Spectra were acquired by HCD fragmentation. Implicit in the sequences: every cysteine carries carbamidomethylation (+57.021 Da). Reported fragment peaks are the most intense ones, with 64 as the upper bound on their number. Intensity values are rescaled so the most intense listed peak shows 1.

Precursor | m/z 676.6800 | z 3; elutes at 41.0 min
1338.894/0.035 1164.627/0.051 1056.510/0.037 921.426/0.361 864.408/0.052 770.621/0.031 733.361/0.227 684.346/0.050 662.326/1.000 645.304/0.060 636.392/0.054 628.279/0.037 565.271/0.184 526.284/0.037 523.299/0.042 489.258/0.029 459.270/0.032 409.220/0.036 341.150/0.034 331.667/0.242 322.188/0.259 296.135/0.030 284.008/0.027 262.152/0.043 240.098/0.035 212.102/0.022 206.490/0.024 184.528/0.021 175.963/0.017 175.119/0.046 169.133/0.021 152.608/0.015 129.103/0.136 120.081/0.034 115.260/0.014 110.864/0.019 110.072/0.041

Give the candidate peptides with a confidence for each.
KVSAHITEQLGMAPGGEFR
How sure: fairly high

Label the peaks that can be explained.
ion	m/z
H immonium	110.072
F immonium	120.081
y1	175.119
internal PGG	212.102
b5^2	262.152
internal SAH	296.135
y2	322.188
y6^2	331.667
internal SAHI	409.220
b9-NH3^2	489.258
b5	523.299
y5	565.271
b6	636.392
y6-NH3	645.304
y6	662.326
y7	733.361
y8	864.408
y9	921.426
b11	1164.627

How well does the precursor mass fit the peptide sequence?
-3.8 ppm, based on a calculated m/z of 676.6826.